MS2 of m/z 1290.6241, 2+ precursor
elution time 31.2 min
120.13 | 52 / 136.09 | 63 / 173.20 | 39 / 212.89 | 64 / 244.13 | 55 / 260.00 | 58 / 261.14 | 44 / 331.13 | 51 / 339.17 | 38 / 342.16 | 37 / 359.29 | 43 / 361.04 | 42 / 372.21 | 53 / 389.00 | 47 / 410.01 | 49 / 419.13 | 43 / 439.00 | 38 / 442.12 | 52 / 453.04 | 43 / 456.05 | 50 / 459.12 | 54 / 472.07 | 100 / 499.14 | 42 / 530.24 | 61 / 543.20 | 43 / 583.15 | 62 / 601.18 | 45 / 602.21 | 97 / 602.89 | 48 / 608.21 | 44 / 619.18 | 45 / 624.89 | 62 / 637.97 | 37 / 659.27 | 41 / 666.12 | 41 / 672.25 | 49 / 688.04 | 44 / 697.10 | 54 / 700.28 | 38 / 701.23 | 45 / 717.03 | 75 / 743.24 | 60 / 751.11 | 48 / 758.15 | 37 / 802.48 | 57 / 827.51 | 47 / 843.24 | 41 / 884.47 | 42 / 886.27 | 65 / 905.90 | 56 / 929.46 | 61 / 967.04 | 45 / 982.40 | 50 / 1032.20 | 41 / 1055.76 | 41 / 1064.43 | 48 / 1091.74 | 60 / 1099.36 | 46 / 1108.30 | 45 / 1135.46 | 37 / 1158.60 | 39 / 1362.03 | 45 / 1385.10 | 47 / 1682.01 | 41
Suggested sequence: MQDNLEMIGGSLNLYQDQQAALK - 90%
Modified residues: none; Molecular formula: C109H178N30O38S2; Monoisotopic mass: 2579.2360 Da; Precursor error: -0.9 ppm; Share of listed intensity explained: 15%; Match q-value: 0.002; Precursor neutral mass: 2579.234 Da; Residues whose order the peaks leave open: M1-Q2, D3-L5, E6-L14, Y15-Q18, Q19-A20, A21-K23
Interpreted peaks:
b(4)-NH3	472.07
b(5)	602.21
Imm-Y	136.09
y(5)	530.24
b(2)	260.00
y(3)	331.13
y(9)	1064.43

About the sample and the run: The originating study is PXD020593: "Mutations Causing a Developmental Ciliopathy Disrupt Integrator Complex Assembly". Species listed for the study: Drosophila melanogaster and Homo sapiens. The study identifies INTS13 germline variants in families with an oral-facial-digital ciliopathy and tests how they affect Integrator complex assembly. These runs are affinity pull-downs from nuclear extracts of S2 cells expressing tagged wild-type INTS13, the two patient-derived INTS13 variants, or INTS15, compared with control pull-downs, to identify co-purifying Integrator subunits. Sample conditions: strain: S2. Protein cleavage by trypsin. Source instrument: Orbitrap Fusion. Expect fragment mass errors of up to 0.5 m/z.